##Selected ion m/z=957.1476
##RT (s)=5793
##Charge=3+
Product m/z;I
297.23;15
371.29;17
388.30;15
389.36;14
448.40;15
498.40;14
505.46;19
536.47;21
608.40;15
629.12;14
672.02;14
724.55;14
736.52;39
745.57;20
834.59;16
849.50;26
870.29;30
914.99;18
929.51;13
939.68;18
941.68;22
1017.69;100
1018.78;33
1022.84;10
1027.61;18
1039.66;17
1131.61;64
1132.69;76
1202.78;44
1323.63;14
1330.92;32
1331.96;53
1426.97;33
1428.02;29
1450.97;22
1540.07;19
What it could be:
- DQTPGK(carb)GTLEDQIIQANPALEAFGNAK, probability 15%
- (carb)-DQTPGKGTLEDQIIQANPALEAFGNAK, probability 10%
These differ only in where the modification sits.
Measured neutral mass: 2868.421 Da
Labelled peaks, assuming the first: 371.29 = y4-H2O, 536.47 = y5, 736.52 = y7, 849.50 = y8, 870.29 = b16++, 941.68 = b9, 1017.69 = y10, 1018.78 = y10 isotope, 1131.61 = y11, 1202.78 = y12, 1330.92 = y13, 1426.97 = b13, 1428.02 = b13 isotope, 1540.07 = b14

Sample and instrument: Species: Mus musculus. The proteins underwent trypsin digestion. Fragmentation by CID; spectra measured on LTQ Orbitrap Elite. Fragment masses are of low resolution, good to about 0.5 m/z.